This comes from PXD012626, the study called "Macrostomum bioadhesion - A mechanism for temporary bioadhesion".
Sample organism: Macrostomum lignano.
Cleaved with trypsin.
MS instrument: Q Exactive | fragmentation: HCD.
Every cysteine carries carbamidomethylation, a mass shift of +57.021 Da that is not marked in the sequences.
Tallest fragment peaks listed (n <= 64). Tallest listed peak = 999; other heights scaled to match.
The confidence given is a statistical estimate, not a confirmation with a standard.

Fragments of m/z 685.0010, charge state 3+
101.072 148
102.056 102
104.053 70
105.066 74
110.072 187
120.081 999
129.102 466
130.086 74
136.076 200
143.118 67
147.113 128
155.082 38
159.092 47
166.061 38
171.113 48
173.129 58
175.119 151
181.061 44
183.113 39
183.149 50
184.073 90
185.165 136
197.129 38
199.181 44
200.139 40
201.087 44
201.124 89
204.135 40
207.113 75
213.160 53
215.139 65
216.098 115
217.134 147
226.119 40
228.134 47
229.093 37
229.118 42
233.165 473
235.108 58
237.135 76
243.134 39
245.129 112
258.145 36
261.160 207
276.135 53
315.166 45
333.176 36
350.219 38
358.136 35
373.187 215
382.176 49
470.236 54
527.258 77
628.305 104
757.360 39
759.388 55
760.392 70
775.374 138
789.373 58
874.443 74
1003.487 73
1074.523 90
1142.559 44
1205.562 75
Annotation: 147.113 y1; 204.135 y2; 333.176 y3; 470.236 y4; 527.258 y5; 628.305 y6; 775.374 y7; 874.443 y8; 1003.487 y9; 1074.523 y10; 1205.562 y11; 789.373 y14^2; 261.160 b2; 129.102 y1-H2O; 130.086 y1-NH3; 315.166 y3-H2O; 757.360 y7-H2O; 233.165 a2; 173.129 LS-CO internal; 183.113 LS-H2O internal; 201.087 AE internal; 201.124 LS internal; 216.098 SQ internal; 217.134 PF-CO internal; 226.119 QP internal; 229.118 EV internal; 245.129 PF internal; 276.135 FQ internal; 373.187 QPF internal; 101.072 Imm-Q; 102.056 Imm-E; 104.053 Imm-M; 110.072 Imm-H; 120.081 Imm-F
ID: FLSQPFQMAEVFTGHEGK [99%]
Modifications: none
Calculated mass: 2051.9775 Da
Share of listed intensity explained: 71%
Bonds covered: 13 of 17
Precursor neutral mass: 2051.981 Da
Residues the ladder does not order: F1-L2, S3-Q4, P5-Q7